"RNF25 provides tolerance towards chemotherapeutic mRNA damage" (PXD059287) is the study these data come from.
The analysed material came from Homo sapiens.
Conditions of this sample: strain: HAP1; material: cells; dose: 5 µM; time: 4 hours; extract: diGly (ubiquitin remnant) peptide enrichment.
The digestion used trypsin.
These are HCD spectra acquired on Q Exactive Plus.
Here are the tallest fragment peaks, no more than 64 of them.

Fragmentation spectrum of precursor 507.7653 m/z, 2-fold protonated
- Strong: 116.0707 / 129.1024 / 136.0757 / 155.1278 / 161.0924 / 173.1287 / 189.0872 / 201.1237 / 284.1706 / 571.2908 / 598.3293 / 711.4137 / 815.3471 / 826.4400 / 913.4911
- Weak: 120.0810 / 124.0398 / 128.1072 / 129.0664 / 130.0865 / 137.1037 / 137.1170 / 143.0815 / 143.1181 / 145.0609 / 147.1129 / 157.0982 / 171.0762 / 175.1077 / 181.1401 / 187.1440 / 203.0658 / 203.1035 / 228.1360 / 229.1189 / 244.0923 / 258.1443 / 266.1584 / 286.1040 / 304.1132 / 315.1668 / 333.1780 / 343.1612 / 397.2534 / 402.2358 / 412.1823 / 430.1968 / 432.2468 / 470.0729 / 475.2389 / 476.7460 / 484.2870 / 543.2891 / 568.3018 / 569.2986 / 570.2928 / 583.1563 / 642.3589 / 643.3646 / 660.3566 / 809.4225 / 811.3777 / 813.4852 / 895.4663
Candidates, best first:
- TSDLNSLEK(+8) (firm)
Modified residues: a heavy SILAC label on K9 | Monoisotopic mass: 1013.5121 Da | From protein: KICSTOR subunit 2 (KICS2, Q96MD2) | Location: 372-380 | Measured neutral mass: 1013.516 Da | Stretches of unproven order: T1-S2
Annotated peaks:
- y1-18, 137.12
- y1, 155.13
- a2, 161.09
- b2-18, 171.08
- b2, 189.09
- y2-18, 266.16
- y2, 284.17
- b3-18, 286.10
- b3, 304.11
- internal-LNS, 315.17
- internal-DLN, 343.16
- y3, 397.25
- internal-SDLN, 430.20
- y4, 484.29
- y5, 598.33
- y6, 711.41
- y7-17, 809.42
- y7, 826.44
- y8-18, 895.47